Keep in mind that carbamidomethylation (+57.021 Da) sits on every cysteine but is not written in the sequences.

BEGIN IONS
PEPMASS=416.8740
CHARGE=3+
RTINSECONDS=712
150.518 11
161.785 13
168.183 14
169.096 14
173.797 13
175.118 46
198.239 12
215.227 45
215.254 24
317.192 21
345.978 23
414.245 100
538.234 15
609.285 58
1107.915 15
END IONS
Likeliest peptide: AGAHSAGGPEPAAR [90%]
Modifications: none
Elemental formula: C51H81N19O18
Calculated mass: 1247.6007 Da
Precursor mass error: -0.4 ppm
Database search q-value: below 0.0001
Species: Mycobacterium tuberculosis
Measured neutral mass: 1247.600 Da
Residues the ladder does not order: A1-G8, P9-E10
Interpreted peaks: 169.096 -> PA internal | 175.118 -> y1 | 317.192 -> y3 | 414.245 -> y4 | 609.285 -> b8

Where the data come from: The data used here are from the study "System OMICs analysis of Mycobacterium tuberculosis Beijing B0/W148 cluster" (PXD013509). This sample is of Mycobacterium tuberculosis origin. Recorded for this sample: material: cells; medium: Middlebrook 7H9 with OADC; extract: whole-cell lysate, in-gel trypsin digest. Digest: trypsin. Acquisition instrument: Q Exactive.